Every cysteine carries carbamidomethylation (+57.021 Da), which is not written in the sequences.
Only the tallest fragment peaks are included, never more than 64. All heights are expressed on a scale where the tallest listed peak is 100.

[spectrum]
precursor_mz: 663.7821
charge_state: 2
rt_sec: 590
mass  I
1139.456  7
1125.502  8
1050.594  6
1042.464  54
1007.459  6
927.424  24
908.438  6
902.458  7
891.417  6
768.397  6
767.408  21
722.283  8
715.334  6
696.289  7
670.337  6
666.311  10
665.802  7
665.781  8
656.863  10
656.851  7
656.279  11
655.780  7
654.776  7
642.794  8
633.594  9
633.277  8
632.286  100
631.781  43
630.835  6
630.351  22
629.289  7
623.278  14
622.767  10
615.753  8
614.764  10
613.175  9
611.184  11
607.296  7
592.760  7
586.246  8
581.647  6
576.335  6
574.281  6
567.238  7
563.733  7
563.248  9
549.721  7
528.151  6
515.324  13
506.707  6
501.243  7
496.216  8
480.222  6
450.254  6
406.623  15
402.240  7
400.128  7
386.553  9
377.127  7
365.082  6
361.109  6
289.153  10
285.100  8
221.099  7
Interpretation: HM[Oxidation]DCHDLLNR (0.99)
Theoretical neutral mass: 1325.5605 Da
Error: -8.2 ppm
Cleavages seen: 6 of 9
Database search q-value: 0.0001
Neutral mass: 1325.550 Da
Specificity: one end was not made by the enzyme
Order not shown by the fragments: H1-M2, L8-R10
Fragment ions:
1042.464	y8
631.781	prec-CH4SO^2+
927.424	y7
630.351	y5
767.408	y6
406.623	b6^2+
515.324	y4
285.100	b2
1125.502	y9-CH4SO
586.246	y9-H2O^2+
221.099	b2-CH4SO
402.240	y3
400.128	b3
654.776	prec-H2O^2+

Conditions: Conditions of this sample: organism: Macaca fascicularis; material: sperm. Protein cleavage by trypsin. Recorded on timsTOF Pro.